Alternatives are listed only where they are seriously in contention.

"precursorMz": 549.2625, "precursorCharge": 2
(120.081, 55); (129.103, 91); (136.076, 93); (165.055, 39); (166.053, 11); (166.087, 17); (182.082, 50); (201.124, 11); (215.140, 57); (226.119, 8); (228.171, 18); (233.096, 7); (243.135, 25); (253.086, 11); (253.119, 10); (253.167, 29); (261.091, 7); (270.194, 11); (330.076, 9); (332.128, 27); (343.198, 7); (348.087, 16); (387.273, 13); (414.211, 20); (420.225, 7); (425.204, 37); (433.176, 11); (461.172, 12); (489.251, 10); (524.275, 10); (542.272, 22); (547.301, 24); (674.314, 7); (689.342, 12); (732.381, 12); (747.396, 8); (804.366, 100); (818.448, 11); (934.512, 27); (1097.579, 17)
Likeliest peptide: IECDIVKDY
How sure: 0.99
Modifications: none
Precursor mass error: -0.6 ppm
Measured neutral mass: 1096.510 Da
Ion assignments:
mz,ion
136.076,immonium Y
182.082,y1
215.140,a2
243.135,b2
330.076,internal-ECD-H2O
332.128,internal-CDI
343.198,internal-VKD
348.087,internal-ECD
425.204,y3
433.176,a4
461.172,b4
524.275,y4

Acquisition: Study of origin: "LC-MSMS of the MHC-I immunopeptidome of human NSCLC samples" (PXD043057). The sample was prepared from Homo sapiens. Sample details: material: lung tumor tissue; clinical group: non-small cell lung carcinoma; extract: MHC class I immunoprecipitation (W6/32), eluted peptides. The spectra come from peptides that were not subjected to protease digestion. Measurements were performed with orbitrap as the instrument.